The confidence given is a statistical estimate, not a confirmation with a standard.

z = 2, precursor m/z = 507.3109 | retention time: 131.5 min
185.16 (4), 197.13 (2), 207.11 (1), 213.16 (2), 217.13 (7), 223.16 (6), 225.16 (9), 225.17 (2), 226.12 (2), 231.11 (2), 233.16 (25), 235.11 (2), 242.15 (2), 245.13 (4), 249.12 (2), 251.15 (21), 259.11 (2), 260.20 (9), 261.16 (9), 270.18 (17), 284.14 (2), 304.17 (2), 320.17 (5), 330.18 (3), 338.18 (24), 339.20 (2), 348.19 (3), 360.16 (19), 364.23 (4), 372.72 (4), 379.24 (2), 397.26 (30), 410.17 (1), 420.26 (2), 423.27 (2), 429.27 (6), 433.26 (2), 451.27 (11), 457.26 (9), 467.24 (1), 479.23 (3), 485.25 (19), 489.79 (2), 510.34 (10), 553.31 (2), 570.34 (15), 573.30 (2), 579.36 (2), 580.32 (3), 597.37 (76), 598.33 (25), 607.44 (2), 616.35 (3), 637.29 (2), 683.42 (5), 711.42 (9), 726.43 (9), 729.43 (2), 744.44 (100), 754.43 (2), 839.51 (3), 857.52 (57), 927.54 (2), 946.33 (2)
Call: GVLFSLHLK
Probability correct: 0.99
Elemental formula: C49H80N12O11; Error: +0.3 ppm; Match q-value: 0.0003; Protein's organism: Chlorobaculum tepidum; Termini: one end was not made by the enzyme; Order not fixed by the main ion series: G1-V2, L8-K9
Labelled peaks:
m/z 260.20: y2
m/z 397.26: y3
m/z 510.34: y4
m/z 597.37: y5
m/z 744.44: y6
m/z 372.72: y6^2+
m/z 857.52: y7
m/z 429.27: y7^2+
m/z 270.18: b3
m/z 754.43: b7
m/z 379.24: y3-H2O
m/z 579.36: y5-H2O
m/z 726.43: y6-H2O
m/z 839.51: y7-H2O
m/z 420.26: y7-H2O^2+
m/z 185.16: internal VL-CO
m/z 207.11: internal FS-CO
m/z 213.16: internal VL
m/z 223.16: internal LH-CO
m/z 233.16: internal LF-CO
m/z 235.11: internal FS
m/z 251.15: internal LH
m/z 261.16: internal LF
m/z 320.17: internal SLH-H2O
m/z 330.18: internal LFS-H2O
m/z 338.18: internal SLH
m/z 348.19: internal LFS
m/z 364.23: internal LHL
m/z 451.27: internal SLHL
m/z 485.25: internal FSLH

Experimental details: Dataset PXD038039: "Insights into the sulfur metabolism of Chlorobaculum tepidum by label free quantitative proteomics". The sample derives from Chlorobaculum tepidum TLS. Conditions of this sample: material: whole cell lysate; time: 20 hours post incubation. The enzyme used for digestion was trypsin. Fragmentation = HCD.